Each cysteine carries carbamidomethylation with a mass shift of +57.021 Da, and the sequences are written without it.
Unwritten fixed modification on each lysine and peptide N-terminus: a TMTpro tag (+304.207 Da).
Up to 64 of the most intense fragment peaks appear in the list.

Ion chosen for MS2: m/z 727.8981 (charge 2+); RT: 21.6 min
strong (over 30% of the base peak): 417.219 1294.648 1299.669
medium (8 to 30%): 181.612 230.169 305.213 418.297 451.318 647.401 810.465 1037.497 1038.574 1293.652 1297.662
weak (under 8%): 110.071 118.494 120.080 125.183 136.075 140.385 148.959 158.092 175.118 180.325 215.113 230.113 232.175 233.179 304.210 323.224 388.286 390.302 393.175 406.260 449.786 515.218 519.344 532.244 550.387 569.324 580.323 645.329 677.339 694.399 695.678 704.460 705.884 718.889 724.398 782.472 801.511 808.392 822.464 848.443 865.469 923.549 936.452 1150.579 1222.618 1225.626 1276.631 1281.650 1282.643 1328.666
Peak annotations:
136.075	immonium Y
158.092	y1-NH3
175.118	y1
215.113	y2-NH3
230.113	int(TQ)
305.213	whole tag
390.302	a1
393.175	int(TQY)
417.219	y4
418.297	b1
515.218	y5-NH3
519.344	b2
532.244	y5
645.329	y6
647.401	b3
718.889	p-H2O^2
782.472	a4
808.392	y7
810.465	b4
923.549	b5
936.452	y8
1037.497	y9
1038.574	b6
Call: LTQYIDGQGR
Estimated confidence: very high, 99%
Theoretical neutral mass: 1453.7850 Da | Mass error: -2.3 ppm | Explained intensity: 47% | Cleavages seen: 7 of 9 | Measured neutral mass: 1453.782 Da

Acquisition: This one is from Homo sapiens. Sample conditions: material: Merkel cell carcinoma cells. Proteins were cut into peptides with trypsin. For these measurements the instrument was Orbitrap Eclipse and fragmentation was done by HCD.